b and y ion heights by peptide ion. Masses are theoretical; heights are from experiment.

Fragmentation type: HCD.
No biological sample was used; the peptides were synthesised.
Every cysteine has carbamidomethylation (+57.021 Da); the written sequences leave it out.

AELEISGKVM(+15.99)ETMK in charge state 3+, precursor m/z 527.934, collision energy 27
147.113	12	y1
201.087	42	b2
314.171	10	b3
443.214	2	b4
470.236	7	y8(2+)
513.752	25	y9(2+)
570.294	39	y10(2+)
634.815	40	y11(2+)
655.279	6	y5
691.357	100	y12(2+)
754.347	8	y6
755.878	11	y13(2+)
939.464	3	y8
1026.496	9	y9

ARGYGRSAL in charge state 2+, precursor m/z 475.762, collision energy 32
132.102	21	y1
203.139	11	y2
228.146	15	b2
331.180	30	b6(2+)
374.696	16	b7(2+)
410.215	15	b8(2+)
440.243	3	y8(2+)
448.230	7	b4
503.294	17	y5
505.252	8	b5
666.357	12	y6
723.378	100	y7

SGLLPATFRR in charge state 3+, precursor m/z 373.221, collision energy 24
145.061	7	b2
175.119	4	y1
258.145	12	b3
290.172	1	y4(2+)
325.690	1	y5(2+)
331.220	1	y2
371.229	1	b4
374.217	100	y6(2+)
430.759	57	y7(2+)
478.288	1	y3
487.301	28	y8(2+)
515.811	35	y9(2+)
579.336	1	y4
650.373	2	y5
747.426	4	y6

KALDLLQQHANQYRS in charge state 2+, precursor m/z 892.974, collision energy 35
200.139	18	b2
262.151	20	y2
313.223	42	b3
425.214	23	y3
428.250	67	b4
438.210	5	y7(2+)
541.334	42	b5
553.273	22	y4
566.268	4	y9(2+)
622.810	10	y10(2+)
654.419	29	b6
667.316	49	y5
679.352	14	y11(2+)
680.870	2	b12(2+)
736.866	8	y12(2+)
738.353	78	y6
762.402	2	b13(2+)
782.477	13	b7
793.408	14	y13(2+)
828.926	10	y14(2+)
840.452	5	b14(2+)
875.412	100	y7
910.536	8	b8
1003.470	62	y8
1047.595	7	b9
1118.632	5	b10
1131.529	79	y9
1232.675	3	b11
1244.613	47	y10
1357.697	18	y11
1472.724	7	y12

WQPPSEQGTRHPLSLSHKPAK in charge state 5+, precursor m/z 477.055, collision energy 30
147.113	62	y1
218.150	6	y2
290.682	14	y5(2+)
315.145	41	b2
315.203	57	y3
334.198	9	y6(2+)
359.885	16	y10(3+)
434.256	12	y8(2+)
443.298	16	y4
539.324	19	y10(2+)
552.981	16	y15(3+)
625.006	14	y17(3+)
657.357	100	y18(3+)
667.389	22	y6
867.505	25	y8

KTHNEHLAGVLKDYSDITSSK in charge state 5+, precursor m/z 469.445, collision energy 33
147.113	26	y1
161.092	6	y3(2+)
211.616	12	y4(2+)
230.150	4	b2
234.145	44	y2
249.789	1	b6(3+)
268.158	2	y5(2+)
287.484	1	b7(3+)
305.651	1	b5(2+)
311.163	1	b8(3+)
321.177	61	y3
330.170	1	b9(3+)
367.209	2	b3
374.180	31	b6(2+)
422.225	100	y4
430.722	29	b7(2+)
466.241	19	b8(2+)
481.252	1	b4
481.928	3	b13(3+)
494.752	22	b9(2+)
495.259	11	y14(3+)
535.309	9	y5
536.283	6	b14(3+)
544.286	19	b10(2+)
565.293	3	b15(3+)
572.280	1	y10(2+)
600.828	11	b11(2+)
603.636	20	b16(3+)
650.336	3	y6
664.875	2	b12(2+)
678.356	1	y12(2+)
737.368	1	y7
747.353	9	b6
803.920	1	b14(2+)
847.436	1	b15(2+)
860.437	3	b7
904.950	4	b16(2+)
931.474	3	b8
988.496	1	b9
1015.458	1	y9
1087.564	2	b10
1200.648	2	b11

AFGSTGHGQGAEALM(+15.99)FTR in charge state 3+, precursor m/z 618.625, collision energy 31
175.119	8	y1
219.113	29	b2
276.134	7	b3
276.167	5	y2
285.639	1	y4(2+)
342.181	6	y5(2+)
363.166	1	b4
377.699	1	y6(2+)
423.235	16	y3
550.741	6	b12(2+)
570.270	25	y4
570.279	25	y10(2+)
658.294	3	b7
667.320	16	y12(2+)
683.354	15	y5
695.830	9	y13(2+)
746.354	10	y14(2+)
754.392	19	y6
789.854	11	b16(2+)
789.870	11	y15(2+)
818.381	100	y16(2+)
843.374	3	b9
883.434	14	y7
891.915	9	y17(2+)
900.396	5	b10
971.433	5	b11
1011.493	15	y9
1100.476	6	b12
1139.551	5	y10
1171.513	4	b13
1196.573	18	y11

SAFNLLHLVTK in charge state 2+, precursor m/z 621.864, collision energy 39
147.113	50	y1
159.076	67	b2
248.160	100	y2
299.190	2	y5(2+)
306.145	29	b3
347.229	44	y3
355.732	5	y6(2+)
412.274	4	y7(2+)
420.188	19	b4
460.313	58	y4
469.295	14	y8(2+)
533.272	24	b5
542.829	10	y9(2+)
597.372	93	y5
646.356	7	b6
710.456	74	y6
783.415	24	b7
823.540	31	y7
896.499	17	b8
937.583	42	y8
995.567	5	b9
1084.651	13	y9

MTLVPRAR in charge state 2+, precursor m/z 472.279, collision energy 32
175.119	80	y1
233.095	53	b2
246.156	11	y2
250.159	34	y4(2+)
299.693	20	y5(2+)
346.180	29	b3
356.235	25	y6(2+)
385.223	3	b7(2+)
402.257	2	y3
406.759	54	y7(2+)
445.248	6	b4
499.310	100	y4
598.378	34	y5
698.402	9	b6
711.462	33	y6
769.439	15	b7
812.510	21	y7